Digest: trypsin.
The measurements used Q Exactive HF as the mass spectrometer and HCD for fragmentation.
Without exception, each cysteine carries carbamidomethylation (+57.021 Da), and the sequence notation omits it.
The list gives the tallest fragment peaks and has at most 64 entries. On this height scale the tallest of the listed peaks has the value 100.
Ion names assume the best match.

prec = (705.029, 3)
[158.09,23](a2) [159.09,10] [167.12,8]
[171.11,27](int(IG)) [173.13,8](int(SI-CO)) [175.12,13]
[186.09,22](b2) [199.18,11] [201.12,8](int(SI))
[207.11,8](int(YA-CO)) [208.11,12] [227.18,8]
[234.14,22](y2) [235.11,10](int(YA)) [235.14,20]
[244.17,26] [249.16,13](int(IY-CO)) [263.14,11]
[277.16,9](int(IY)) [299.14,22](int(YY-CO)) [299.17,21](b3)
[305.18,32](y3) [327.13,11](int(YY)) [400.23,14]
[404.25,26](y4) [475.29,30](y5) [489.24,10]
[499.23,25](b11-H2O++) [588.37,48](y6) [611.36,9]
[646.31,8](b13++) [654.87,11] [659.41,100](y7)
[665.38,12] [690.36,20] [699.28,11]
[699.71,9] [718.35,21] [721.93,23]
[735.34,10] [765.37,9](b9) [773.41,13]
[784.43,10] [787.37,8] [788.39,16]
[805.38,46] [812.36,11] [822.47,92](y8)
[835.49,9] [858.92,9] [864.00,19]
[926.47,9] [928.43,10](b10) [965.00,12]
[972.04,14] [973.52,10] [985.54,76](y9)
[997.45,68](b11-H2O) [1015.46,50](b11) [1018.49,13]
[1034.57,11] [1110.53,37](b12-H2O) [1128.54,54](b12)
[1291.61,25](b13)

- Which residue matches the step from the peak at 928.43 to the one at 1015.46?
  The difference is 87.03, which corresponds to serine (S), residue mass 87.03.

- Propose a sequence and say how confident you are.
  - NAIGAHGGSYSIYYALAVASK	0.99

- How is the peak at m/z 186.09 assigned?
  m/z 186.09: b2, the first 2 residues (NA), charge 1+.

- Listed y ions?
  y2, y3, y4, y5, y6, y7, y8 and y9.

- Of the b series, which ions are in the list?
  b2, b3, b9, b10, b11, b12 and b13.